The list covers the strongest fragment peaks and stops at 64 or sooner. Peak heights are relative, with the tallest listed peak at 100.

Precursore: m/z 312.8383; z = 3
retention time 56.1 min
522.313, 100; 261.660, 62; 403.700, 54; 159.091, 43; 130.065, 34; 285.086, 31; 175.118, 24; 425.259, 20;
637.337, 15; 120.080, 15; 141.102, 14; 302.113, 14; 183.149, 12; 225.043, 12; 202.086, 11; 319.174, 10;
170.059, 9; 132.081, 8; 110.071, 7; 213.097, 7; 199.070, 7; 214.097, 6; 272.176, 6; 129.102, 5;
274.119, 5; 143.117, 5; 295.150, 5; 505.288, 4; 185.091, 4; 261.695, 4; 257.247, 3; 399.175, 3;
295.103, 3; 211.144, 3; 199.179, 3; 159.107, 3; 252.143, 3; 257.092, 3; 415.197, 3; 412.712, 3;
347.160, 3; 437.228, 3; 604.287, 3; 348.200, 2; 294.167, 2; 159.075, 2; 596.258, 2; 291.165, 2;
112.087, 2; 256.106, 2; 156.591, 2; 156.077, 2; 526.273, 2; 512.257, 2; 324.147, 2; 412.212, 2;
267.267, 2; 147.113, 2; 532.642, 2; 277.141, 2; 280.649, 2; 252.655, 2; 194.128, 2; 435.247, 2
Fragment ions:
175.118: y1
156.591: y2^2+
425.259: y3
522.313: y4
261.660: y4^2+
637.337: y5
319.174: y5^2+
412.212: y6^2+
415.197: b3
512.257: b4
294.167: y2-H2O
295.150: y2-NH3
505.288: y4-NH3
403.700: y6-NH3^2+
272.176: a2
183.149: int PI-CO
211.144: int PI
274.119: int WD-CO
302.113: int WD
348.200: int PIH
110.071: imm(H)
112.087: imm(R-NH3)
159.091: imm(W)
Possible identities:
1) IWDPIHR (high)
Mass error: -5.0 ppm
Measured neutral mass: 935.493 Da
Residues the ladder does not order: none

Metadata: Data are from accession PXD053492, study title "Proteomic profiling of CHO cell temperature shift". Origin (species): Cricetulus griseus. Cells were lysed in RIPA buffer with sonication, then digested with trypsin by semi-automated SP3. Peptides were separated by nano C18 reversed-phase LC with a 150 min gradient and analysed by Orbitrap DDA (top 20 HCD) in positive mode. Sample conditions: strain: CHO-K1 (monoclonal antibody producing); material: cells; medium: SFM-II; treatment: temperature shift to 31 °C. The peptides come from proteins digested with trypsin. Fragmentation: HCD; instrument: Orbitrap Eclipse.